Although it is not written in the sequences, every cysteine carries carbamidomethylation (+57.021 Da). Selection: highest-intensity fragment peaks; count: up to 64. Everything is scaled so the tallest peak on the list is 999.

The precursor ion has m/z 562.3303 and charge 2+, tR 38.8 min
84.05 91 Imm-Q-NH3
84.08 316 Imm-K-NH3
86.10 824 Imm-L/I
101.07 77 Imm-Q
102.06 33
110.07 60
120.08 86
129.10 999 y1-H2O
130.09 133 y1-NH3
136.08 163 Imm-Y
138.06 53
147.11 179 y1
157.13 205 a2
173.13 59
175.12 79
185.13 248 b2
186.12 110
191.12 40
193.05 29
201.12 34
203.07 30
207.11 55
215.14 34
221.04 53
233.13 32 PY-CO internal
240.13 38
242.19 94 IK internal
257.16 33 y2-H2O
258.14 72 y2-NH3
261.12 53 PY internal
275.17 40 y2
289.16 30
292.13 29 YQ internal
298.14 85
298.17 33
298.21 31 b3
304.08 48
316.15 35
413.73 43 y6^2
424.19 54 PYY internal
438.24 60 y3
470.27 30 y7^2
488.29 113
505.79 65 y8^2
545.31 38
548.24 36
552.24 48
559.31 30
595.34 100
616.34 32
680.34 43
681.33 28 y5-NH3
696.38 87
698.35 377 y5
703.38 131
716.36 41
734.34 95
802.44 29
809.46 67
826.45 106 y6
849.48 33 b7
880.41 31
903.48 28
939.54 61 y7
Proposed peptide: LAIKPYYQK, probability 99%
Mods: none
Chemical formula: C55H86N12O13
Calculated monoisotopic mass: 1122.6437 Da
Precursor mass error: +2.1 ppm
Intensity explained: 69%
Bond coverage: 7 of 8
Organism: Homo sapiens
Measured neutral mass: 1122.646 Da

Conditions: The origin of the sample is Homo sapiens. The sample: treatment: SP1 motif DNA; method: label-free; digestion: trypsin and LysC. Enzyme: trypsin. Fragmentation used: HCD.